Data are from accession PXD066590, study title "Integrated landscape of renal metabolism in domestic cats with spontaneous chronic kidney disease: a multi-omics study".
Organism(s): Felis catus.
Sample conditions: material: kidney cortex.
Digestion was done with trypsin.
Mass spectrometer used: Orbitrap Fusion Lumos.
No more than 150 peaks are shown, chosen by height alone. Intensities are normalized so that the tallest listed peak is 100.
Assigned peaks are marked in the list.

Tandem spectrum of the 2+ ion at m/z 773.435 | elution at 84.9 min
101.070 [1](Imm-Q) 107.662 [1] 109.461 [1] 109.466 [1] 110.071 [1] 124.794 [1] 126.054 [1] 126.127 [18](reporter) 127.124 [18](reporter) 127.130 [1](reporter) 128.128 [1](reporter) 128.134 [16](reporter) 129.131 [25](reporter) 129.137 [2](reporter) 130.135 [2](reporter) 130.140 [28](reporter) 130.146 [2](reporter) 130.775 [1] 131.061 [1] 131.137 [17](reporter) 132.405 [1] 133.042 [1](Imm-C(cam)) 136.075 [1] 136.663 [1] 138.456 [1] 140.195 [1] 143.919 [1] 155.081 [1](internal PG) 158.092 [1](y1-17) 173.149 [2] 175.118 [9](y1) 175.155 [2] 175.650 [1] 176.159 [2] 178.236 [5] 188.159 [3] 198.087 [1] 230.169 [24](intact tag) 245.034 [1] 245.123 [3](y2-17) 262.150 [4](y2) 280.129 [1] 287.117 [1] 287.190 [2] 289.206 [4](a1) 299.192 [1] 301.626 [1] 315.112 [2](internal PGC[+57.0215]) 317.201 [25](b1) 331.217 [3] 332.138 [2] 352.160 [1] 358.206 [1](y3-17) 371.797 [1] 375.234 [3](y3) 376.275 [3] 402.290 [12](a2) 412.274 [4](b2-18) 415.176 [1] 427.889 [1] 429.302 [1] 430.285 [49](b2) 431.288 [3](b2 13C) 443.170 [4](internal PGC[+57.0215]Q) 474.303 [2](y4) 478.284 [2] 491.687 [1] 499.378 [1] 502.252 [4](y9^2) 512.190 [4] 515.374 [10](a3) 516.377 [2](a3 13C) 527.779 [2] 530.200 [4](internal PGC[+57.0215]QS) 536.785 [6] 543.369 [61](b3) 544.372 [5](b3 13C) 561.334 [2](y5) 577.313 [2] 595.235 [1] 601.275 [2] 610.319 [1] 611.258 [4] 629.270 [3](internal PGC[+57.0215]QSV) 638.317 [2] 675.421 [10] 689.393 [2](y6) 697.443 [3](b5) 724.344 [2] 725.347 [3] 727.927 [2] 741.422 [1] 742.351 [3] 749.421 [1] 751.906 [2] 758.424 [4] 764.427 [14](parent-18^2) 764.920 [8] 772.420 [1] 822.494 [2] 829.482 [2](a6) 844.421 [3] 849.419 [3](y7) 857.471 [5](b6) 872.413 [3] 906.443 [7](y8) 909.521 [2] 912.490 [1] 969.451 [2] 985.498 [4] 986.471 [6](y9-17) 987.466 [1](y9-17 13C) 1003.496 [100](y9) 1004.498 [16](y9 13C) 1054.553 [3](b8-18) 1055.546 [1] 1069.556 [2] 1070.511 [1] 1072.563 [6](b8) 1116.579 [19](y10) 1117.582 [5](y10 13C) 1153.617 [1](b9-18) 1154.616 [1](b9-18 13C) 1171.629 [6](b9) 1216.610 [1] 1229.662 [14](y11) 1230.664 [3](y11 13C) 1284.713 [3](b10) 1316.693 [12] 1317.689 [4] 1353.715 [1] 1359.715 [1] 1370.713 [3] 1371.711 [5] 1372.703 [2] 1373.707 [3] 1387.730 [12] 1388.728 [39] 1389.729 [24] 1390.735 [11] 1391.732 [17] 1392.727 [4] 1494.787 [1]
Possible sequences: {"[+229.1629]-SLLPGC[+57.0215]QSVISR": 0.99}
Elemental formula: C63[13C]4H117N18[15N]O20S
Calculated monoisotopic mass: 1544.8548 Da
Explained intensity: 69%
Cleavages seen: 11 of 11
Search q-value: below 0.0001
Organism: Felis catus
Precursor neutral mass: 1544.855 Da
Residues the ladder does not order: none
Looks chimeric with: [+229.1629]-TFC[+57.0215]SFPTTK[+229.1629] [z=2] - 376.275 [y1], 478.284 [b2], 638.317 [b3], 675.421 [y4], 725.347 [b4], 822.494 [y5], 872.413 [b5], 909.521 [y6], 1069.556 [y7], 1070.511 [b7]